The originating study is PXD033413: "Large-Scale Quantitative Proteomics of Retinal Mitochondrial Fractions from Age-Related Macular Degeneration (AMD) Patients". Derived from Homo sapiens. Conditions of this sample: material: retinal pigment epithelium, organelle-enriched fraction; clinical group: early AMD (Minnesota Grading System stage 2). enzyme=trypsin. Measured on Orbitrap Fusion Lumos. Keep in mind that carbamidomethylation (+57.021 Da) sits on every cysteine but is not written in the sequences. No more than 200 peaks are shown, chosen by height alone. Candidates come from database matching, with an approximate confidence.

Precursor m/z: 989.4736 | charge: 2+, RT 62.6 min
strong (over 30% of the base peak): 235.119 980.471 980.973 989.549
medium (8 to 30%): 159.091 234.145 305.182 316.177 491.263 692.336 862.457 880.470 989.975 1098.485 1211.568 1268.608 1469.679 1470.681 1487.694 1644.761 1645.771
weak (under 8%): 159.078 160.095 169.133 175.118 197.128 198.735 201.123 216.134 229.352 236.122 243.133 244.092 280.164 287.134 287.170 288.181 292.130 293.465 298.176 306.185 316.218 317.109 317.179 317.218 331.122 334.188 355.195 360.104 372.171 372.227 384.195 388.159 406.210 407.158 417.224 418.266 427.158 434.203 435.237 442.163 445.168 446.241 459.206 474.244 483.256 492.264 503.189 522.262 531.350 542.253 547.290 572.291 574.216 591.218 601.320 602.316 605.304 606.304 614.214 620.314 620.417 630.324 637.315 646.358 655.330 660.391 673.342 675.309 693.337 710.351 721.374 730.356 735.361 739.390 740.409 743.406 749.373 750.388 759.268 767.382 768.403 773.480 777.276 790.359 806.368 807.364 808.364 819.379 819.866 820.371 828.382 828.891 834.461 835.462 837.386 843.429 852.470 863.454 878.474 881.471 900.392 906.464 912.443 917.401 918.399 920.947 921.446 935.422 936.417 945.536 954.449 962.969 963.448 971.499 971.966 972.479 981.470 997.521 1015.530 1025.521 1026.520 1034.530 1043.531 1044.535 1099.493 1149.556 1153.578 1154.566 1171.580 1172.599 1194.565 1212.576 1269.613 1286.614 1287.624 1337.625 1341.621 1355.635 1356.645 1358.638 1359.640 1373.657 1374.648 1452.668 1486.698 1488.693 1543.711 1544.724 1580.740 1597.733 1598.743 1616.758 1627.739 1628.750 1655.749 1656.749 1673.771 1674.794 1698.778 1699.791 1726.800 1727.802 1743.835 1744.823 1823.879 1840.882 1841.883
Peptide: HPVTGQFLYQDSNWASK
Estimated confidence: 0.99
Next best: none in contention
Modified residues: none | Elemental formula: C90H128N24O27 | Mass error: -2.7 ppm | Explained intensity: 70% | Bond coverage: 15 of 16 | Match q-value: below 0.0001 | Source protein: Transferrin receptor protein 1 (TFRC, P02786) | Taxon: Homo sapiens | Observed mass: 1976.933 Da | Residues whose order the peaks leave open: S16-K17
Fragment ions: 235.119 is b2; 980.973 is precursor-H2O++ M+1; 980.471 is precursor-H2O++; 316.177 is b3-H2O; 159.091 is imm W; 234.145 is y2; 1469.679 is b13-H2O; 305.182 is y3; 1098.485 is y9; 692.336 is y6; 1644.761 is y14; 1268.608 is b11-H2O; 491.263 is y4; 1645.771 is a14; 880.470 is b8; 1487.694 is b13; 1470.681 is b13-H2O M+1; 1211.568 is y10; 862.457 is b8-H2O; 1025.521 is b9-H2O; 1744.823 is y15 M+1; 1043.531 is b9; 1743.835 is y15; 935.422 is y8; 169.133 is internal PV-CO; 807.364 is y7; 1358.638 is y11; 334.188 is b3; 920.947 is y16++; 1153.578 is b10-H2O; 1099.493 is y9 M+1; 921.446 is y16++ M+1; 1488.693 is b13 M+1; 1543.711 is y13; 1544.724 is y13 M+1; 1269.613 is b11-H2O M+1; 767.382 is b7; 620.314 is b6; 1727.802 is b15-H2O M+1; 216.134 is y2-H2O; 1171.580 is b10; 1726.800 is b15-H2O; 1359.640 is y11 M+1; 863.454 is b8-H2O M+1; 298.176 is internal PVT; 1840.882 is y16; 1286.614 is b11; 197.128 is internal PV; 483.256 is internal PVTGQ; 605.304 is y5; 1841.883 is y16 M+1; 981.470 is precursor-H2O++ M+2; 630.324 is internal PVTGQF; 1212.576 is y10 M+1; 1627.739 is y14-NH3; 881.471 is b8 M+1; 918.399 is y8-NH3; 1655.749 is b14-H2O; 287.134 is internal TGQ; 749.373 is b7-H2O; 1026.520 is b9-H2O M+1; 236.122 is b2 M+1; 828.382 is b14-H2O++; 459.206 is y8-H2O++; 693.337 is y6 M+1; 1154.566 is b10-NH3; 492.264 is y4 M+1; 1355.635 is b12-H2O; 435.237 is b4; 1287.624 is b11 M+1; 474.244 is b5-H2O; 317.179 is b3-H2O M+1; 852.470 is a8; 828.891 is b14-H2O++ M+1; 292.130 is internal YQ; 1373.657 is b12; 1044.535 is b9 M+1; 407.158 is internal YQD; 1656.749 is b14-H2O M+1; 1628.750 is y14-NH3 M+1; 837.386 is b14++; 434.203 is internal TGQF; 244.092 is internal QD; 1356.645 is b12-H2O M+1; 1673.771 is b14; 287.170 is y3-H2O; 1341.621 is y11-NH3; 503.189 is internal DSNW; 675.309 is y6-NH3; 417.224 is b4-H2O; 739.390 is a7; 355.195 is internal PVTG; 445.168 is internal QDSN; 1486.698 is y12; 808.364 is y7 M+1; 280.164 is internal PVT-H2O; 1015.530 is a9; 317.109 is internal DSN; 160.095 is imm W M+1; 201.123 is internal VT; 306.185 is y3 M+1; 388.159 is internal SNW; 159.078 is internal TG; 446.241 is internal GQFL; 606.304 is y5 M+1